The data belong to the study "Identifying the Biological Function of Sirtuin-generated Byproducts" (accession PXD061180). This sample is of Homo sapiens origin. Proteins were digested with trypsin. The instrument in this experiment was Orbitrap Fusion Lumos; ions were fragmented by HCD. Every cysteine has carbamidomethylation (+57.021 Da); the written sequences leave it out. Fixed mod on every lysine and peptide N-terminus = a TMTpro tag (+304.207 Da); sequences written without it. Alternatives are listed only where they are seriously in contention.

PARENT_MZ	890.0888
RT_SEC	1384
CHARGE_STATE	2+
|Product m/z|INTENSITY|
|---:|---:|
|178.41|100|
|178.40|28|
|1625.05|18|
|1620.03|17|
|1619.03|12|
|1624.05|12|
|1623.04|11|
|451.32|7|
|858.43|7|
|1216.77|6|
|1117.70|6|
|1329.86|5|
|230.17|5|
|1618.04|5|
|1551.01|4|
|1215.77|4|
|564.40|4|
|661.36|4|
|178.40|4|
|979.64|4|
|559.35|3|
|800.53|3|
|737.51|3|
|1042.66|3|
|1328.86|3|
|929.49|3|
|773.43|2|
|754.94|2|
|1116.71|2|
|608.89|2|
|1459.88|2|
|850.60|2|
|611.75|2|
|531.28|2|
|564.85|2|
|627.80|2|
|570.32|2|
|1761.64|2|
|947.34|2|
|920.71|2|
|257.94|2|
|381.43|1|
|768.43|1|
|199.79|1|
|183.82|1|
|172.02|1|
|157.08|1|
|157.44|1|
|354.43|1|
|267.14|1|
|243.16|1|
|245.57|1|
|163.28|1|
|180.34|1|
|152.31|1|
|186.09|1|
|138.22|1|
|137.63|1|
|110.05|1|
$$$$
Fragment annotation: 451.32 (y1), 564.40 (y2), 737.51 (b1), 800.53 (y4), 850.60 (b2), 979.64 (b3), 1042.66 (y6), 1116.71 (b4), 1215.77 (b5), 1216.77 (b5 M+1), 1328.86 (b6)
Putative peptide: KLEHVIK (confidence 90%)
Mods: only the fixed ones; Theoretical neutral mass: 1778.1600 Da; Error: +1.7 ppm; Backbone bonds with an ion: 6 of 6; Measured neutral mass: 1778.163 Da; Order not fixed by the main ion series: none